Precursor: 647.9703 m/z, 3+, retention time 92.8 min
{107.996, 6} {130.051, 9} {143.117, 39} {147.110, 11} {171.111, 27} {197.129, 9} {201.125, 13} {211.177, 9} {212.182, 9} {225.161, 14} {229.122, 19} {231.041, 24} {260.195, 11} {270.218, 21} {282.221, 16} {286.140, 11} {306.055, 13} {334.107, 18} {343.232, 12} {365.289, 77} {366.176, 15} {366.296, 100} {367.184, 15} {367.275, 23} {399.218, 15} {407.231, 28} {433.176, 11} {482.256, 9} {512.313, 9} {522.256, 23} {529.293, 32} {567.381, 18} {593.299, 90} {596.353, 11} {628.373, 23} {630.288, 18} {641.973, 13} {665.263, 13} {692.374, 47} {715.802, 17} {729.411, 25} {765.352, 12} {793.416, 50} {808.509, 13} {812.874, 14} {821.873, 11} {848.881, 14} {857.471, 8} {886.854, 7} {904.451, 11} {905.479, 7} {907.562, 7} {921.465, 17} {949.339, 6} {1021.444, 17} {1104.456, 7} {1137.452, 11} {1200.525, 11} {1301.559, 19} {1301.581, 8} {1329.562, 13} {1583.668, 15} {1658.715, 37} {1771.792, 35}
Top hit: GLLDLTC(+305.07)QTVADM(+15.99)IK
Estimated confidence: 90%
Modifications: glutathionylation on C7 and oxidation on M13
Formula: C79H136N20O30S3
Monoisotopic mass: 1940.8893 Da
Identified fragments: 147.110 (y1 +K) | 260.195 (y2 +I) | 407.231 (y3 +M(+15.99)) | 522.256 (y4 +D) | 593.299 (y5 +A) | 692.374 (y6 +V) | 793.416 (y7 +T) | 921.465 (y8 +Q) | 1329.562 (y9 +C(+305.07)) | 715.802 (y10++ +T) | 1658.715 (y12 +DL) | 1771.792 (y13 +L) | 171.111 (b2 +GL) | 399.218 (b4 +LD) | 512.313 (b5 +L) | 1021.444 (b7 +TC(+305.07)) | 343.232 (y3-CH4SO) | 729.411 (y7-CH4SO) | 857.471 (y8-CH4SO) | 904.451 (y8-NH3) | 143.117 (a2) | 641.973 (prec-H2O+++) | 201.125 (internal TV) | 286.140 (internal VAD) | 334.107 (internal ADM(+15.99)) | 433.176 (internal VADM(+15.99))

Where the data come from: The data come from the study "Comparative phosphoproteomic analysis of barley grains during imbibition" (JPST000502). Recorded for this sample: organism: Hordeum vulgare; strain: Golden Promise; material: embryo; extract: phosphopeptide enrichment (HAMMOC, titania). Proteolysis: trypsin. Measurements were performed with TripleTOF 5600 as the instrument.